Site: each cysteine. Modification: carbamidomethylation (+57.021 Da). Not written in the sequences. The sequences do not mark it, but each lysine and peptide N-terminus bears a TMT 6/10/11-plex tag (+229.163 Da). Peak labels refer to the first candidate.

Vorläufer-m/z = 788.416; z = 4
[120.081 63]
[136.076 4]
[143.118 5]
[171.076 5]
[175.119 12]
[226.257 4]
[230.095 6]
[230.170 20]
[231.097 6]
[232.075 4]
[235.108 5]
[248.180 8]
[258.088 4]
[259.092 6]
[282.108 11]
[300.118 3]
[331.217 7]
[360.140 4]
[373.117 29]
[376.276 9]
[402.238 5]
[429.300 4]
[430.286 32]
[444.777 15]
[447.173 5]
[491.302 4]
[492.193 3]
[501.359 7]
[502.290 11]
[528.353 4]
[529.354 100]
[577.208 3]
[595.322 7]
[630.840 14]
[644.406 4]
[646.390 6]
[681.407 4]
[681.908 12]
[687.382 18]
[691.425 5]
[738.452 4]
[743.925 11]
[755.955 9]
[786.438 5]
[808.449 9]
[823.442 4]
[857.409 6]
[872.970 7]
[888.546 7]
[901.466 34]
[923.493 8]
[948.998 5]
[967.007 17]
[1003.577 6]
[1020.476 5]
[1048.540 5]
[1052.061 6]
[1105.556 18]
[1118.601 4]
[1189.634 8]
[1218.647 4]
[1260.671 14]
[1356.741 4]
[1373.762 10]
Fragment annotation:
  175.119 y1
  888.546 y5
  444.777 y5^2
  1003.577 y6
  502.290 y6^2
  1118.601 y7
  1189.634 y8
  595.322 y8^2
  1260.671 y9
  630.840 y9^2
  1373.762 y10
  687.382 y10^2
  743.925 y11^2
  808.449 y12^2
  872.970 y13^2
  923.493 y14^2
  967.007 y15^2
  1052.061 y17^2
  331.217 b1
  430.286 b2
  529.354 b3
  786.438 b5
  901.466 b6
  1048.540 b7
  1105.556 b8
  1218.647 b9
  1356.741 y10-NH3
  501.359 a3
  230.095 PC-CO internal
  231.097 TE internal
  258.088 PC internal
  259.092 EE internal
  360.140 TEE internal
  373.117 PCD internal
  447.173 STEE internal
  577.208 PCDFG internal
  120.081 immonium F
  230.170 cleaved tag
Interpretation: TVVPCDFGLSTEEILAADDKELNR
Assignment confidence: very strong
Elemental formula: C131[13C]8H226N32[15N]2O46S; Share of listed intensity explained: 80%; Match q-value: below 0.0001; Protein's organism: Homo sapiens; Neutral mass: 3149.635 Da; Residues the ladder does not order: P4-C5, K20-N23

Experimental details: Source species: Homo sapiens. Proteins were cut into peptides with trypsin. Tandem mass spectra were obtained on Orbitrap Fusion by means of HCD fragmentation.